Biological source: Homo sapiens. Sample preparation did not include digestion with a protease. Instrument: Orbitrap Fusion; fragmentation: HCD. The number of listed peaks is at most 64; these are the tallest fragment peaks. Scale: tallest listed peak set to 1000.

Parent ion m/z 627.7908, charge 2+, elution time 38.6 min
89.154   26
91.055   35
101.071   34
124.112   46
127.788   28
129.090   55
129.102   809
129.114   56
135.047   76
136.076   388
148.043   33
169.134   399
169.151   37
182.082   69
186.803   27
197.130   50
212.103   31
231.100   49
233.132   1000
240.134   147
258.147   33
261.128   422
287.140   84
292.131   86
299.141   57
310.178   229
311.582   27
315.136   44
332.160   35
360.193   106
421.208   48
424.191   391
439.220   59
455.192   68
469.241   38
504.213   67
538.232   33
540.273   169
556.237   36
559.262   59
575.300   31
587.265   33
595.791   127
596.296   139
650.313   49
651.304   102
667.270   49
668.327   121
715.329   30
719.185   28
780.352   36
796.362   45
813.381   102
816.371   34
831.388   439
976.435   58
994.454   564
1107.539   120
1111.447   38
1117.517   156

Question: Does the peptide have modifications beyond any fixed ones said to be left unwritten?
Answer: Yes, the peptide has oxidation on M1.

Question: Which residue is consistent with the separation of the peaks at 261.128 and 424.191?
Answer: The peaks are 163.063 apart, matching tyrosine (Y) with residue mass 163.063.

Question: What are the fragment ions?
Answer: {"y1 +Y": 182.082, "y2 +K": 310.178, "y3 +E": 439.220, "y4 +T": 540.273, "y5 +Q": 668.327, "y6 +Y": 831.388, "y7 +Y": 994.454, "y8 +L": 1107.539, "b2 +M(ox)L": 261.128, "b3 +Y": 424.191, "y3-H2O": 421.208, "y5-H2O": 650.313, "y5-NH3": 651.304, "y6-H2O": 813.381, "y7-H2O": 976.435, "b2-CH4SO": 197.130, "b3-CH4SO": 360.193, "a2": 233.132, "p-CH4SO^2+": 595.791, "internal TE": 231.100, "internal EK-H2O": 240.134, "internal EK": 258.147, "internal YQ": 292.131, "internal YYQ": 455.192, "immonium Q": 101.071, "immonium Y": 136.076, "p-CH4SO^2+ isotope": 596.296}

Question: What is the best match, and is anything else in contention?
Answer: M(ox)LYYQTEKY, probability 99%

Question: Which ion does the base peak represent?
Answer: You are looking at a2 at m/z 233.132, which corresponds to the first 2 residues (ML), charge 1+, minus CO.

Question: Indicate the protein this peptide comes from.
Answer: Neutrophil cytosol factor 2 (NCF2, P19878), residues 79 to 87.

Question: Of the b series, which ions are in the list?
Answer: b2 and b3.

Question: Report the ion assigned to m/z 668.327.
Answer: m/z 668.327, ion y5, the last 5 residues (QTEKY), charge 1+.